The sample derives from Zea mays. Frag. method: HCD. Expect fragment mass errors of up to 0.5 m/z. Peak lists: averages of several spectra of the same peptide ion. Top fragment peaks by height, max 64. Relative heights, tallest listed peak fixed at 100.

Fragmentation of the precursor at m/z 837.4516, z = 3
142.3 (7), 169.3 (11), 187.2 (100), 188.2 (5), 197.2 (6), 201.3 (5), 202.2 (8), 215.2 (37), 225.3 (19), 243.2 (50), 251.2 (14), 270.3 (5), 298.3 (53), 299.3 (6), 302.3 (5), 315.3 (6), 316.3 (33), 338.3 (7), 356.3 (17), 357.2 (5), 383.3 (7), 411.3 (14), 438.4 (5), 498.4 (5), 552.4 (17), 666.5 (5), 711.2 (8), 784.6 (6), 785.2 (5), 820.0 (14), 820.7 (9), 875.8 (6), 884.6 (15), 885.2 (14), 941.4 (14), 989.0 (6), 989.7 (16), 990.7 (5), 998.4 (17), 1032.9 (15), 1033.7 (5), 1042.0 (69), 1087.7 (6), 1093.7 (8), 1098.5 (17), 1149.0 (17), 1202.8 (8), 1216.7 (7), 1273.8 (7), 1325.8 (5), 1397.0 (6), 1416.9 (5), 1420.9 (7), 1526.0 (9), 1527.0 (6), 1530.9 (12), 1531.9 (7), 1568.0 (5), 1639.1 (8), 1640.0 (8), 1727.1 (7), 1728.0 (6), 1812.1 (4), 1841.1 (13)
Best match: DVTISNLEAFFAGRPLLNPVLHS
Match confidence: near certain
Mods: none
Elemental formula: C115H180N30O33
Explained intensity: 73%
Residues whose order the peaks leave open: D1-V2, G13-R14, P15-L17, P19-V20, H22-S23
Marked peaks:
ion	m/z
a2	187.2
y19++	1042.0
b3-H2O	298.3
y2	243.2
b2	215.2
b3	316.3
y2-H2O	225.3
y3	356.3
y5	552.4
y18++	998.4
y21++	1149.0
y20++	1098.5
y9	989.7
y19-H2O++	1032.9
y16++	884.6
b4-H2O	411.3
y17++	941.4
y15++	820.0
y13++	711.2
y15 isotope	1640.0
y15	1639.1
y11	1202.8
y13	1420.9
y3-H2O	338.3
y12	1273.8
b2-H2O	197.2
y14++	784.6
y6	666.5
b5-H2O	498.4
y9 isotope	990.7
y14	1568.0
y3 isotope	357.2